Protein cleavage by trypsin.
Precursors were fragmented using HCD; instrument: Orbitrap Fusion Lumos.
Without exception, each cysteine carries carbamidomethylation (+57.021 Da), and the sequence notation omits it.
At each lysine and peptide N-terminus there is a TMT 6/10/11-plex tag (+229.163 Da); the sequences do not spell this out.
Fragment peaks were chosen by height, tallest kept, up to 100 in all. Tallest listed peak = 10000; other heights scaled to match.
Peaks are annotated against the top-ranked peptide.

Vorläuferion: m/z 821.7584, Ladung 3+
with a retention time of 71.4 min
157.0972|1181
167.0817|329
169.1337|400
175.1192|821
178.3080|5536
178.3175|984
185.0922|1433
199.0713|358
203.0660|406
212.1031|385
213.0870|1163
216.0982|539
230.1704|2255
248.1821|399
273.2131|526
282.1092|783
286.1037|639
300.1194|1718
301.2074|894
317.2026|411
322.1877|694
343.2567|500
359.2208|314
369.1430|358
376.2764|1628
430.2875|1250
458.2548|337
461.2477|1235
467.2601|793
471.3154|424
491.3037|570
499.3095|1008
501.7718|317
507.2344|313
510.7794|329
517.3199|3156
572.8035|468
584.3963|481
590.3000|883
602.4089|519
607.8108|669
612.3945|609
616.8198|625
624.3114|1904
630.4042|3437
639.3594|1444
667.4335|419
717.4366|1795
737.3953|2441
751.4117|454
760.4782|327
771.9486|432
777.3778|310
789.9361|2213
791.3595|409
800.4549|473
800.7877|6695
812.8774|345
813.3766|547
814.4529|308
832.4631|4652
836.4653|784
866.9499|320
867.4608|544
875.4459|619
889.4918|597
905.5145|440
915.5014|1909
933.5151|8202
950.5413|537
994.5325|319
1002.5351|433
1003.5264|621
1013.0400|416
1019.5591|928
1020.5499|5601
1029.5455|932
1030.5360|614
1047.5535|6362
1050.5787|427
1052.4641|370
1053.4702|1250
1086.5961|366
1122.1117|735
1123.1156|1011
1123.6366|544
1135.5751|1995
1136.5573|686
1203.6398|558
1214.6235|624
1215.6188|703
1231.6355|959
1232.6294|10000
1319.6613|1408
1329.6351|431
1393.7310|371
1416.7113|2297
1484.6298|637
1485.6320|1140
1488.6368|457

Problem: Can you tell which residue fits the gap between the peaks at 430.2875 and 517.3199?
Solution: For a gap of 87.0324, the match is serine (S), with residue mass 87.0320.

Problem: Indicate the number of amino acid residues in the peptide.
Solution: 21 residues.

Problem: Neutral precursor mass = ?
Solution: Evaluating 3 × (m/z − 1.00728) gives 2462.253 Da.

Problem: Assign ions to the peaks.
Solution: y11 1232.6294, b7 933.5151, b8 1047.5535, y9 1020.5499, b6 832.4631, b4 630.4042, b3 517.3199, y6 737.3953, y13 1416.7113, whole tag 230.1704, y10 1135.5751, b7-H2O 915.5014, y5 624.3114, b5 717.4366, SPD internal 300.1194, PS internal 185.0922, y12 1319.6613, b2 430.2875, y4 461.2477, PS-CO internal 157.0972, PD internal 213.0870, b3-H2O 499.3095, b10 1231.6355, b8-H2O 1029.5455, a8 1019.5591, y1 175.1192, y8²⁺ 467.2601, y7 836.4653, SPD-H2O internal 282.1092, b10-NH3+i 1215.6188, y11-H2O²⁺ 607.8108, y11²⁺ 616.8198, b10-NH3 1214.6235, y9-NH3 1003.5264, b8-NH3 1030.5360, b4-H2O 612.3945, a10 1203.6398, TN internal 216.0982, a4 602.4089, a7 905.5145, y9-H2O 1002.5351, b1 317.2026, SD internal 203.0660, NP internal 212.1031, y8-H2O²⁺ 458.2548, y9²⁺ 510.7794, PS-H2O internal 167.0817, y9-H2O²⁺ 501.7718, b6-H2O 814.4529

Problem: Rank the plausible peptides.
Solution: SISISDTNPSPDSPVLYNTAR
Est. probability: 99%
Likely also present: ASSDWVMESMNR (2+), giving y4 507.2344, b4 590.3000, b6 875.4459, y8 1052.4641